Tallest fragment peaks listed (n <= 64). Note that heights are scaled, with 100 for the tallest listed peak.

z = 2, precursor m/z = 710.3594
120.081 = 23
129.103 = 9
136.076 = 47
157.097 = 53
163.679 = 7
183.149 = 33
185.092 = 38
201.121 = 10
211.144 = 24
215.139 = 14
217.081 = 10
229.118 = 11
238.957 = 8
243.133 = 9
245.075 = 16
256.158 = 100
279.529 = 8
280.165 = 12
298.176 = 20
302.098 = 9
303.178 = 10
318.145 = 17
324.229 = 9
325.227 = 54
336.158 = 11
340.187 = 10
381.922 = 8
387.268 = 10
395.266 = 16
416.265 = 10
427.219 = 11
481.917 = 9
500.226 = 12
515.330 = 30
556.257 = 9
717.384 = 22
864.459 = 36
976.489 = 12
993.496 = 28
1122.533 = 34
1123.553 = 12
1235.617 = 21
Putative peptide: SPLEEFSDVLRQ, almost certain
PTMs: none
Elemental formula: C62H98N16O22
Calculated monoisotopic mass: 1418.7042 Da
Precursor error: +0.1 ppm
Intensity explained: 54%
Backbone bonds with an ion: 8 of 11
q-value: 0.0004
Precursor neutral mass: 1418.704 Da
Residues the ladder does not order: S1-P2, S7-D8, R11-Q12
Peak assignments:
120.081 = 23 imm. F
129.103 = 9 n/a
136.076 = 47 n/a
157.097 = 53 a2
163.679 = 7 n/a
183.149 = 33 int PL-CO
185.092 = 38 b2
201.121 = 10 n/a
211.144 = 24 int PL
215.139 = 14 int LE-CO
217.081 = 10 n/a
229.118 = 11 n/a
238.957 = 8 n/a
243.133 = 9 int LE
245.075 = 16 n/a
256.158 = 100 n/a
279.529 = 8 n/a
280.165 = 12 b3-H2O
298.176 = 20 b3
302.098 = 9 n/a
303.178 = 10 y2
318.145 = 17 n/a
324.229 = 9 n/a
325.227 = 54 n/a
336.158 = 11 n/a
340.187 = 10 int PLE
381.922 = 8 n/a
387.268 = 10 n/a
395.266 = 16 n/a
416.265 = 10 y3
427.219 = 11 b4
481.917 = 9 n/a
500.226 = 12 n/a
515.330 = 30 y4
556.257 = 9 b5
717.384 = 22 y6
864.459 = 36 y7
976.489 = 12 y8-NH3
993.496 = 28 y8
1122.533 = 34 y9
1123.553 = 12 n/a
1235.617 = 21 y10

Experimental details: Experimental condition: material: conidial surface peptides (trypsin shaving); medium: potato dextrose agar. The protease used was trypsin. Run on Q Exactive HF.